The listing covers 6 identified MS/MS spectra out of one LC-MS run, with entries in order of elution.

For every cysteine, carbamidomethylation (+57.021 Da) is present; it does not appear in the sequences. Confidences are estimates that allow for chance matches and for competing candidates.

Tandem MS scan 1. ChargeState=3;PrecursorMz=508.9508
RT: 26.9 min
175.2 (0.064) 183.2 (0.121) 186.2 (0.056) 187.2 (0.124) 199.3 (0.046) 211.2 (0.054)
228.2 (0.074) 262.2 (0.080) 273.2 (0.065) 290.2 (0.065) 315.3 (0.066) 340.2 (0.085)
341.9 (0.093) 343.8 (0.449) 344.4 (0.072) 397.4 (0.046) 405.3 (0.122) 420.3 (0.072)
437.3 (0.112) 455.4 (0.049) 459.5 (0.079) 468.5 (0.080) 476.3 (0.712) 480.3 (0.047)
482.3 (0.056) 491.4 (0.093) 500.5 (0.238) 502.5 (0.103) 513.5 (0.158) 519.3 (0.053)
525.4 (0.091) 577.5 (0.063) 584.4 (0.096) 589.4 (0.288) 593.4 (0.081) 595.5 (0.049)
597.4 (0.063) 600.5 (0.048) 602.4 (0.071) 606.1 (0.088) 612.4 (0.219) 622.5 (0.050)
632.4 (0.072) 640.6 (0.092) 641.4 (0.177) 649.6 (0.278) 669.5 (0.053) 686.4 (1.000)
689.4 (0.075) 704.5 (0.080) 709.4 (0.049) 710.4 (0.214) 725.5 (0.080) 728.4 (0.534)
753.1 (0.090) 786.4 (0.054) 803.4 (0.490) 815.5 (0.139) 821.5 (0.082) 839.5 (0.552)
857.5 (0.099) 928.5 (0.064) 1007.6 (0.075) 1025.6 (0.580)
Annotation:
686.4: y6
476.3: y4
1025.6: y9
839.5: b9
343.8: y6^2
589.4: y5
649.6: y12^2
500.5: b6
710.4: b8
513.5: y9^2
815.5: y7
405.3: y3
640.6: y12-H2O^2
525.4: b11^2
606.1: y11^2
821.5: b9-H2O
725.5: y14-H2O^2
1007.6: y9-H2O
228.2: b3
420.3: b9^2
602.4: b13-H2O^2
315.3: b4
175.2: y1
928.5: y8
597.4: b7
577.5: y10^2
482.3: b6-H2O
669.5: y6-NH3
Call: GGLSGKPIEPIATER, 0.99
PTMs: none
Residues the ladder does not order: G1-L3, T13-E14

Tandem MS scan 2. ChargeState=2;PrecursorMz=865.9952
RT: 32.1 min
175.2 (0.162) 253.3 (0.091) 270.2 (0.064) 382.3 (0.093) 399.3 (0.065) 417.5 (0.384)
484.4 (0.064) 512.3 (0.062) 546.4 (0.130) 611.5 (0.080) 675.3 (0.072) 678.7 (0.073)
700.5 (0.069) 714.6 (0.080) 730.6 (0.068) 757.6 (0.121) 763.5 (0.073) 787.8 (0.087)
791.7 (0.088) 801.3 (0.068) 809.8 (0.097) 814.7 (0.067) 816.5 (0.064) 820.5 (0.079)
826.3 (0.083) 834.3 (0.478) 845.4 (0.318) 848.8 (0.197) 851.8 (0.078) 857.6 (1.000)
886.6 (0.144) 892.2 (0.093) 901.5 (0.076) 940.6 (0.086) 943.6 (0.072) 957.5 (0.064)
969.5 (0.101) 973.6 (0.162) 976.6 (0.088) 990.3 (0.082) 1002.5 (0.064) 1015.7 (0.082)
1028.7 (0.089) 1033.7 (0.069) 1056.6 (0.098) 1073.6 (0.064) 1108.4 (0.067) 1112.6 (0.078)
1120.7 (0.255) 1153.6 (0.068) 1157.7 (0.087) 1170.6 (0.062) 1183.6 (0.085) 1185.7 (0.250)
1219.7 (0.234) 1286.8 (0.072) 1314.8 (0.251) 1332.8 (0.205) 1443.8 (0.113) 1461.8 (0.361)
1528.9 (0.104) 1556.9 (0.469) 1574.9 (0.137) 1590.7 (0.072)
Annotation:
1556.9: b13
417.5: y3
1461.8: y12
845.4: y7
1120.7: y9
1314.8: b11
1185.7: b10
1219.7: y10
1332.8: y11
175.2: y1
973.6: y8
886.6: b7
546.4: y4
1443.8: y12-H2O
1528.9: a13
1056.6: b9
809.8: y13^2
382.3: b3-NH3
253.3: b2-NH3
1028.7: a9
1157.7: a10
714.6: b12^2
611.5: b5
943.6: b8
675.3: y5
1286.8: a11
730.6: a6
270.2: b2
484.4: a4
512.3: b4
Call: LREIVFKGIEEIER, 0.99
PTMs: none
Residues the ladder does not order: none

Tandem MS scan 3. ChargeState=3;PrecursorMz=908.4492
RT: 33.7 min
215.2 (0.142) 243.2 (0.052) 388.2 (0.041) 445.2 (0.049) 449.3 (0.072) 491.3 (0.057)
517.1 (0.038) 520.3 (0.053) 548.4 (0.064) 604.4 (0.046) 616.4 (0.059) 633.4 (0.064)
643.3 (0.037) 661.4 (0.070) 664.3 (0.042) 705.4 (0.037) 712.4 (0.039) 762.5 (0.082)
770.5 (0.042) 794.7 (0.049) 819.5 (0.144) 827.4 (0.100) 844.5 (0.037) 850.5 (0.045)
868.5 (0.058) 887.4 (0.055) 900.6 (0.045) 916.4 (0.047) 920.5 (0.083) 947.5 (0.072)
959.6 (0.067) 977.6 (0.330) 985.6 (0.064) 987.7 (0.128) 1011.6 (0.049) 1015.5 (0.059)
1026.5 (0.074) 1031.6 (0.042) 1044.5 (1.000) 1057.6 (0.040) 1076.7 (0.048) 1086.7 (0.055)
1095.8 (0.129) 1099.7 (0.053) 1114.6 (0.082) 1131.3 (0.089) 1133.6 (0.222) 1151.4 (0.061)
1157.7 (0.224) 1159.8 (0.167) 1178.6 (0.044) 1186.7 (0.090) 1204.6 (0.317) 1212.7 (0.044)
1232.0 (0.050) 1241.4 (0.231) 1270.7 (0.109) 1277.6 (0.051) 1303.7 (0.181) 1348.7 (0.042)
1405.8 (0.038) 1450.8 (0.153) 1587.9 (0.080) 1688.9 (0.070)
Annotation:
977.6: y11
1204.6: y14
1241.4: y26^2
1133.6: y13
1303.7: y15
1159.8: y25^2
1450.8: y16
819.5: y9
215.2: a2
1095.8: y23^2
987.7: y21^2
1186.7: y14-H2O
1131.3: y24^2
920.5: y10
762.5: y8
1587.9: y17
1688.9: y18
491.3: y5
1086.7: y23-H2O^2
243.2: b2
794.7: y17^2
445.2: b4-H2O
1076.7: y12
604.4: y6
388.2: b3-H2O
705.4: y7
Call: EIYGATDGEVTHFVAGVGTGGTITGTGR, 0.99
PTMs: none
Residues the ladder does not order: E1-I2, T6-D7, G8-V10, T24-R28

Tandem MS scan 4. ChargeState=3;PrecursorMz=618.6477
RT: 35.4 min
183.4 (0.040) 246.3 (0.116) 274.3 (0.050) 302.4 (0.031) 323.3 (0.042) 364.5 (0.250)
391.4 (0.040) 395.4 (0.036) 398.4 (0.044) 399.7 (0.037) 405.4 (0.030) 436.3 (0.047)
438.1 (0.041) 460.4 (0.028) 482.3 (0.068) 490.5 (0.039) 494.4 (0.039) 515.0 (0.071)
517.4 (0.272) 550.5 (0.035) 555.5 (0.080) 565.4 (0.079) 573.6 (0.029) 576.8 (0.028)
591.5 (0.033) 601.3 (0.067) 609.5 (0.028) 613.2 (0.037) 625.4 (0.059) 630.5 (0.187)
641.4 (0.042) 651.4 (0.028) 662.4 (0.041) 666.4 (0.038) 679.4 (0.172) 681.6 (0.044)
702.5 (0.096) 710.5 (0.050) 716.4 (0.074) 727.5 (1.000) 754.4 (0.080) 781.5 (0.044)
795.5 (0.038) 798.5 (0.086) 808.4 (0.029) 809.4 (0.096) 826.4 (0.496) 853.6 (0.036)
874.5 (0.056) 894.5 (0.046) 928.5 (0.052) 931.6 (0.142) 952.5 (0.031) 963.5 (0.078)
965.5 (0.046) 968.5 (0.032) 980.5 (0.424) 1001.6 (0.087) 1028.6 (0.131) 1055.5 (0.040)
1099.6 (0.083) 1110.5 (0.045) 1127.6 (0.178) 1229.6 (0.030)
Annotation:
727.5: y7
826.4: b7
980.5: b9
517.4: y5
364.5: y7^2
630.5: y6
1127.6: b10
679.4: b6
931.6: y9
1028.6: y10
246.3: y2
809.4: b7-NH3
798.5: a7
1099.6: a10
565.4: b5
963.5: b9-NH3
515.0: y10^2
874.5: y8
436.3: b4
1110.5: b10-NH3
323.3: b3
438.1: y8^2
662.4: b6-NH3
808.4: b7-H2O
651.4: a6
460.4: y4
Call: NAHLENFPGFPLGVDAR, 0.99
PTMs: none
Residues the ladder does not order: N1-H3, V14-D15, A16-R17

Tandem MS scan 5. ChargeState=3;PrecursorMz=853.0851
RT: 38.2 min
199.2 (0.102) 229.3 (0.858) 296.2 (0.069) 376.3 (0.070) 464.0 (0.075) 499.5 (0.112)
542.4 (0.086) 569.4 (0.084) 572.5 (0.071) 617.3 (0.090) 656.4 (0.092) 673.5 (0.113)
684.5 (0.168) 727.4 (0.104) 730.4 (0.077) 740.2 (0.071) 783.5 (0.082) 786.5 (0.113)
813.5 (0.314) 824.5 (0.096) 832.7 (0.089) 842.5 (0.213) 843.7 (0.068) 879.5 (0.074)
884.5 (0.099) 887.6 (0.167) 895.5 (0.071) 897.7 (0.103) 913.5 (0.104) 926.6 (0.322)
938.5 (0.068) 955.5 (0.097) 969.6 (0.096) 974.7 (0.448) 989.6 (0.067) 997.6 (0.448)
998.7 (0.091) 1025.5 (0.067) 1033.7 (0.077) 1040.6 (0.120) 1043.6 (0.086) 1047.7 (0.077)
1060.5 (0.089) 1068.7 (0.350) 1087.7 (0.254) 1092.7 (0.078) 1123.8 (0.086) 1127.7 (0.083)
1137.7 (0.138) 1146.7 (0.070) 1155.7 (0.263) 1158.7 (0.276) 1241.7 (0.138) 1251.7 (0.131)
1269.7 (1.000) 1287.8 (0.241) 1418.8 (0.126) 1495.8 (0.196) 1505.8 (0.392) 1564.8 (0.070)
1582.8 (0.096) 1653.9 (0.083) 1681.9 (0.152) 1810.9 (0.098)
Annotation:
1269.7: b12
229.3: y2
997.6: b9
1068.7: b10
926.6: b8
813.5: b7
1155.7: b11
1495.8: b14
684.5: b6
1681.9: b16
1137.7: b11-H2O
1251.7: b12-H2O
1040.6: a10
499.5: b9^2
1810.9: b17
969.6: a9
1582.8: b15
656.4: a6
832.7: b16-H2O^2
569.4: b5
1127.7: a11
730.4: y7-NH3
464.0: b8^2
376.3: y3
1564.8: b15-H2O
989.6: b19-H2O^2
Call: IRGELDELAASNPESVENADAFPL, 0.99
PTMs: none
Residues the ladder does not order: I1-L5, P13-E14, N18-A21, P23-L24

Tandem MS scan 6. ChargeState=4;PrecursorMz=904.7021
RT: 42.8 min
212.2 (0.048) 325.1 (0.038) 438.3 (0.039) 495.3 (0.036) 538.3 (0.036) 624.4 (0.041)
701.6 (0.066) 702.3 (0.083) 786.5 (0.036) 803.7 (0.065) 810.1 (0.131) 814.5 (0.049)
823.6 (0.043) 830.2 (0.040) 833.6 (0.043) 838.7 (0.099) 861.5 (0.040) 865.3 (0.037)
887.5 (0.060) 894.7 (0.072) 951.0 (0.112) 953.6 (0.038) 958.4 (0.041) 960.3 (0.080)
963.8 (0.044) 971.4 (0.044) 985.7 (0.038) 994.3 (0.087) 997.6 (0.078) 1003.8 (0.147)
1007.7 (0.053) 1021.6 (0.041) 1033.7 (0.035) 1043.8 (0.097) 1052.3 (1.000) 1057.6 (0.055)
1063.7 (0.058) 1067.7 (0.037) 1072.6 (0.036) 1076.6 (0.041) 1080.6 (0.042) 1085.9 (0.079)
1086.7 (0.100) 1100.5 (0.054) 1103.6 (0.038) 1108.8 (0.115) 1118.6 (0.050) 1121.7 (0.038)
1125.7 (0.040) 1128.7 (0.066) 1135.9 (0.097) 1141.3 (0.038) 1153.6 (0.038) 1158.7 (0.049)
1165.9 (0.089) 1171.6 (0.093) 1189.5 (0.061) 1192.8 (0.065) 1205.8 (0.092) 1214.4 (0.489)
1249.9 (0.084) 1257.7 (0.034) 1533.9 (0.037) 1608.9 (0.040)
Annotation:
1052.3: y20^2
1214.4: y23^2
1003.8: y19^2
810.1: y23^3
1108.8: y21^2
951.0: y18-H2O^2
838.7: y16^2
1171.6: b13-H2O
1165.9: y22^2
1249.9: y24^2
960.3: y18^2
997.6: b21-H2O^2
1192.8: y11
1189.5: b13
1100.5: b12-H2O
1118.6: b12
971.4: b11
624.4: y6
438.3: y4
1533.9: y14
495.3: y5
538.3: b6-H2O
Call: GLNTAVGDEGGFAPNLPSNEAALEVIREAVEGAGYK, 0.90
PTMs: none
Residues the ladder does not order: G1-G11, N19-E20, L23-V25, I26-V30, A33-K36

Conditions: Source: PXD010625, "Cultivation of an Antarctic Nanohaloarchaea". Sample conditions: run type: fraction series; organism: Candidatus Nanohaloarchaeum antarcticus with Halorubrum lacusprofundi (enrichment co-culture); material: cells (whole cell protein extract); extract: SDS-PAGE gel slice, in-gel trypsin digest; fraction: gel slice below 52 kDa. Peptides were produced with trypsin as the protease. The measurements were made on Orbitrap Fusion Lumos. Fragment m/z values are accurate only to about 0.5.